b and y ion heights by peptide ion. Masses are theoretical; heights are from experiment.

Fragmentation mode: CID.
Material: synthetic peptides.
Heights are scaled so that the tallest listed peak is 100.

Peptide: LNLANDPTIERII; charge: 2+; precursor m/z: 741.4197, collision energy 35
228.134 9 b2
245.186 2 y2
341.218 12 b3
401.287 18 y3
412.255 13 b4
421.261 1 y7(2+)
526.298 9 b5
530.330 45 y4
571.314 2 y10(2+)
619.330 19 b11(2+)
627.856 33 y11(2+)
641.325 48 b6
643.414 12 y5
675.872 61 b12(2+)
684.878 11 y12(2+)
839.426 6 b8
841.514 100 y7
952.510 13 b9
956.541 27 y8
1070.584 45 y9
1081.552 10 b10
1141.621 35 y10
1237.654 8 b11
1254.705 13 y11

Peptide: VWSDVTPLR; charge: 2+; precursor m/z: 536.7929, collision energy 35
286.155 42 b2
373.187 5 b3
385.256 22 y3
486.303 32 y4
487.259 14 y8(2+)
488.214 6 b4
585.372 8 y5
587.282 14 b5
688.330 6 b6
700.399 12 y6
787.431 100 y7
973.510 2 y8

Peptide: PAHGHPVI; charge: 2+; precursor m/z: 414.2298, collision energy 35
169.097 7 b2
250.622 5 b5(2+)
299.148 6 b6(2+)
306.156 3 b3
328.223 18 y3
330.185 13 y6(2+)
348.682 100 b7(2+)
363.178 1 b4
365.703 37 y7(2+)
500.236 24 b5
522.303 5 y5
659.362 8 y6
696.358 2 b7
730.399 10 y7

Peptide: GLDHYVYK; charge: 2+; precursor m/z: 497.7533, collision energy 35
147.113 7 y1
171.113 13 b2
286.140 9 b3
293.635 4 b5(2+)
310.176 38 y2
355.187 37 y5(2+)
409.245 17 y3
412.701 100 y6(2+)
423.199 15 b4
424.701 7 b7(2+)
469.243 20 y7(2+)
572.308 40 y4
586.262 20 b5
685.330 60 b6
709.367 39 y5
824.394 66 y6
848.394 62 b7

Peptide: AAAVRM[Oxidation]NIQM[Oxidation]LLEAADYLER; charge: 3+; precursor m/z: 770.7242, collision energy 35
304.162 9 y2
308.665 1 b6(2+)
313.187 2 b4
365.687 3 b7(2+)
417.246 11 y3
419.209 1 y7(2+)
422.229 3 b8(2+)
469.288 3 b5
483.730 3 y8(2+)
486.258 8 b9(2+)
540.272 7 y9(2+)
559.776 29 b10(2+)
580.309 58 y4
596.814 8 y10(2+)
616.324 73 b6
670.332 12 y11(2+)
672.860 91 b12(2+)
695.336 66 y5
730.366 11 b7
734.361 27 y12(2+)
737.381 100 b13(2+)
766.373 3 y6
772.900 1 b14(2+)
790.903 3 y13(2+)
808.418 53 b15(2+)
837.410 49 y7
843.451 16 b8
847.925 5 y14(2+)
865.932 41 b16(2+)
921.442 4 y15(2+)
947.464 21 b17(2+)
966.453 76 y8
971.509 13 b9
999.493 11 y16(2+)
1004.006 60 b18(2+)
1049.027 6 y17(2+)
1068.527 36 b19(2+)
1079.537 19 y9
1084.546 2 y18(2+)
1118.545 3 b10
1120.064 1 y19(2+)
1192.621 6 y10
1231.629 5 b11
1339.656 2 y11
1344.713 2 b12

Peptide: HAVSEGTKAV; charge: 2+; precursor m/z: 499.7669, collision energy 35
189.123 9 y2
209.103 45 b2
291.138 2 b6(2+)
308.172 14 b3
317.218 7 y3
395.204 3 b4
405.709 14 b8(2+)
418.266 4 y4
441.227 100 b9(2+)
475.287 12 y5
524.246 12 b5
581.268 8 b6
604.330 3 y6
682.315 55 b7
691.362 35 y7
790.430 59 y8
810.410 41 b8
861.468 21 y9

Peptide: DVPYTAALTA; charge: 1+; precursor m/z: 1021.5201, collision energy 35
547.309 2 y6
576.266 2 b5
647.304 5 b6
718.341 18 b7
807.425 29 y8
831.425 87 b8
932.472 100 b9

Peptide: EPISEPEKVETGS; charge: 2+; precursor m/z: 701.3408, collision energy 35
227.103 1 b2
264.119 4 y3
340.187 2 b3
375.187 1 y7(2+)
393.162 3 y4
423.714 5 y8(2+)
427.219 3 b4
455.729 4 b8(2+)
488.235 1 y9(2+)
492.230 6 y5
531.751 2 y10(2+)
556.261 11 b5
569.785 3 b10(2+)
588.293 12 y11(2+)
620.325 14 y6
636.820 15 y12(2+)
648.820 14 b12(2+)
653.314 6 b6
749.368 1 y7
782.357 1 b7
846.420 100 y8
910.452 4 b8
975.463 6 y9
1009.520 5 b9
1062.495 18 y10
1138.563 7 b10
1175.579 1 y11

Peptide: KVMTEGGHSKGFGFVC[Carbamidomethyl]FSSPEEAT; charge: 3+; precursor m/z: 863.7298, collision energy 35
528.269 8 b10(2+)
546.241 17 y5
589.301 3 b5
630.314 8 b12(2+)
633.273 6 y6
703.344 3 b7
720.305 3 y7
732.359 8 b14(2+)
781.893 22 b15(2+)
831.877 6 y15(2+)
840.403 11 b8
927.435 6 b9
935.442 33 b17(2+)
978.958 36 b18(2+)
1000.944 3 y19(2+)
1022.474 100 b19(2+)
1027.404 8 y9
1115.989 6 y21(2+)
1126.472 8 y10
1135.522 44 b21(2+)
1181.509 14 y22(2+)
1200.043 69 b22(2+)
1231.044 22 y23(2+)
1235.562 28 b23(2+)

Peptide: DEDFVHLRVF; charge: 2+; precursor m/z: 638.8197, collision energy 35
245.077 13 b2
265.155 3 y2
336.203 13 y5(2+)
360.104 26 b3
372.153 1 b6(2+)
385.737 5 y6(2+)
421.256 31 y3
459.271 17 y7(2+)
507.172 100 b4
516.785 43 y8(2+)
534.340 39 y4
556.280 64 b9(2+)
581.306 35 y9(2+)
606.241 30 b5
671.399 90 y5
743.299 26 b6
770.467 39 y6
856.384 23 b7
917.536 10 y7
1012.485 9 b8
1032.562 9 y8
1111.553 2 b9

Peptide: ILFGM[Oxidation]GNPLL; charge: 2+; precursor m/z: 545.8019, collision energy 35
227.175 10 b2
245.186 50 y2
342.239 60 y3
374.244 20 b3
431.265 100 b4
456.282 100 y4
513.303 40 y5
578.301 20 b5
635.322 40 b6
717.360 20 y7
749.365 70 b7
846.418 50 b8
959.502 90 b9

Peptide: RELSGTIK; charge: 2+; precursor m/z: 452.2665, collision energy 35
147.113 24 y1
260.197 16 y2
286.151 4 b2
322.672 9 b6(2+)
361.245 4 y3
374.216 36 y7(2+)
399.235 4 b3
418.266 4 y4
486.267 4 b4
505.298 4 y5
543.289 7 b5
618.382 7 y6
644.336 64 b6
747.425 4 y7
757.420 100 b7